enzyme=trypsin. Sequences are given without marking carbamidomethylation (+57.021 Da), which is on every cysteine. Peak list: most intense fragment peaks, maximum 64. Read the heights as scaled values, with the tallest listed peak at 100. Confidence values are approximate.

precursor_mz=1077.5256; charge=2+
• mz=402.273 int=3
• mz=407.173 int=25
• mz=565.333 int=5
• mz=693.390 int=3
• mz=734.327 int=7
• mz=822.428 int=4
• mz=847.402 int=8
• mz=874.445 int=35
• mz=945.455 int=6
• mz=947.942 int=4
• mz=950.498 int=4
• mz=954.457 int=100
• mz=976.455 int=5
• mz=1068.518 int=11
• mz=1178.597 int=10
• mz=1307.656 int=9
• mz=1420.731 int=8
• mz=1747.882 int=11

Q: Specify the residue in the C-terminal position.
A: Lysine, K.

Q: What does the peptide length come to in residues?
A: Residues: 18.

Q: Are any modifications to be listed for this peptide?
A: The answer is no.

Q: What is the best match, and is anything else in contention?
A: FVCPTELEDLQEQYAALK
Probability: 99%

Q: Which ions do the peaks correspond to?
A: 402.273 y4; 407.173 b3; 565.333 y5; 693.390 y6; 734.327 b6; 822.428 y7; 847.402 b7; 874.445 y15++; 945.455 y16-H2O++; 950.498 y8; 954.457 y16++; 976.455 b8; 1068.518 precursor-H2O++; 1178.597 y10; 1307.656 y11; 1420.731 y12; 1747.882 y15

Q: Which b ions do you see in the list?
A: b3, b6, b7 and b8.

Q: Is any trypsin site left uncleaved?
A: None.

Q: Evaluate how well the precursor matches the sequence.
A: Using the theoretical m/z of 1077.5248, one obtains an error of +0.7 ppm.